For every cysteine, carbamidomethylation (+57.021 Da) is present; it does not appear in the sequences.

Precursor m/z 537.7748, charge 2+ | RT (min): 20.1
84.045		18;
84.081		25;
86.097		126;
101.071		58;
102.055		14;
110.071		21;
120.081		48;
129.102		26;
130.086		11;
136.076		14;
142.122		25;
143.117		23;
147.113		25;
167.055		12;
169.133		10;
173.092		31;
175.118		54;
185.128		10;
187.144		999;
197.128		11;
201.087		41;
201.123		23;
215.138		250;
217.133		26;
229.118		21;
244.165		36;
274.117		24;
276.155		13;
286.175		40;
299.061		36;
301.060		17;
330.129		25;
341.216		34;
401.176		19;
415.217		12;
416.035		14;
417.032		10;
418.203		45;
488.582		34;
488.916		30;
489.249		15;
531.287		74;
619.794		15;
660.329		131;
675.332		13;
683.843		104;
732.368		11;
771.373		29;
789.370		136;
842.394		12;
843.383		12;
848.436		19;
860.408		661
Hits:
- TIAEEINER [99%]
Molecular formula: C44H75N13O18
Monoisotopic mass: 1073.5353 Da
Precursor mass error: -0.2 ppm
Share of listed intensity explained: 77%
Bonds covered: 6 of 8
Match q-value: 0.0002
Observed mass: 1073.535 Da
Residues whose order the peaks leave open: T1-I2, N7-E8
Ions assigned:
175.118 → y1
418.203 → y3
531.287 → y4
660.329 → y5
789.370 → y6
860.408 → y7
215.138 → b2
286.175 → b3
415.217 → b4
401.176 → y3-NH3
842.394 → y7-H2O
843.383 → y7-NH3
197.128 → b2-H2O
187.144 → a2
173.092 → internal AE-CO
185.128 → internal IA
201.087 → internal AE
330.129 → internal AEE
84.045 → Imm-E-H2O
86.097 → Imm-L/I
102.055 → Imm-E

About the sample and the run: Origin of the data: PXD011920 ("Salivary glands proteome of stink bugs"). Sample conditions: material: salivary glands (mature females); extract: soluble protein, trypsin digest. The protein sample was treated with trypsin for digestion. For these measurements the instrument was Q Exactive Plus.